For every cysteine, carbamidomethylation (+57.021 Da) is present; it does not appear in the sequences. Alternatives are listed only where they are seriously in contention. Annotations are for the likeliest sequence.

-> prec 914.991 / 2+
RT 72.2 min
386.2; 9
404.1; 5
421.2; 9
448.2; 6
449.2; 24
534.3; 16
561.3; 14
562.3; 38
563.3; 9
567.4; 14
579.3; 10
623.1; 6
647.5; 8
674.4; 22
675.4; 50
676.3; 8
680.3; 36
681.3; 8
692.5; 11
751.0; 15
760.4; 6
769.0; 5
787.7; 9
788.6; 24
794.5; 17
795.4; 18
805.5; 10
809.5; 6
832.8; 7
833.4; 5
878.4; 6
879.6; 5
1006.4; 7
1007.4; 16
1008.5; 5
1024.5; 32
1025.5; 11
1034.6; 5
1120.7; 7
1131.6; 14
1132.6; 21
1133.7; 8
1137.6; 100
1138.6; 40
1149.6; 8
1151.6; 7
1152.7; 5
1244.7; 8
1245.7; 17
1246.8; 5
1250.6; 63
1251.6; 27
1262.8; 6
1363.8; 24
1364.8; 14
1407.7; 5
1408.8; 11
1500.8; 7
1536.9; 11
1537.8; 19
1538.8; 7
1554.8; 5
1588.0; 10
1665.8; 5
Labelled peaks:
mz,ion
404.1,y3 +EQK
567.4,y4 +Y
680.3,y5 +L
795.4,y6 +D
1024.5,y8 +QT
1137.6,y9 +L
1250.6,y10 +I
1363.8,y11 +L
1500.8,y12 +H
751.0,y12 2+
1588.0,y13 +S
794.5,y13 2+
579.3,b5
692.5,b6 +I
805.5,b7 +L
1034.6,b9 +QT
1149.6,b10 +D
1262.8,b11 +L
1554.8,b13 +YE
386.2,y3-H2O
878.4,y7-H2O
1006.4,y8-H2O
1007.4,y8-NH3
1120.7,y9-NH3
448.2,b4-H2O
449.2,b4-NH3
561.3,b5-H2O
562.3,b5-NH3
674.4,b6-H2O
675.4,b6-NH3
1131.6,b10-H2O
1132.6,b10-NH3
1244.7,b11-H2O
1245.7,b11-NH3
1407.7,b12-H2O
1408.8,b12-NH3
1537.8,b13-NH3
1665.8,b14-NH3
563.3,b5-NH3 13C
676.3,b6-NH3 13C
681.3,y5 13C
1008.5,y8-NH3 13C
1025.5,y8 13C
1133.7,b10-NH3 13C
1138.6,y9 13C
1246.8,b11-NH3 13C
1251.6,y10 13C
1364.8,y11 13C
1538.8,b13-NH3 13C
Call: QLSHLILQTDLYEQK (very strong, 99%)
Calculated mass: 1827.9731 Da | Bonds covered: 11 of 14 | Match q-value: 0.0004 | Protein: 2,3-bisphosphoglycerate-independent phosphoglycerate mutase (gpmI, Q5ZZU2) | Location: 271-285 | Species: Mesomycoplasma hyopneumoniae | Neutral mass: 1827.967 Da | Order taken from the database: Q1-L2, Q8-T9, Q14-K15

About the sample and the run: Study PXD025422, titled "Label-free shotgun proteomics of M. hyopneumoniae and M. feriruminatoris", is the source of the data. Species in the dataset: Mesomycoplasma hyopneumoniae 232 and Mycoplasma feriruminatoris. Sample conditions: strain: 232; material: cells; medium: Hayflick medium without glucose with 0.5% sodium pyruvate; time: 48 h growth. Digestion protease: trypsin. The measurements used LTQ Orbitrap Velos as the mass spectrometer and CID for fragmentation. Expect fragment mass errors of up to 0.5 m/z.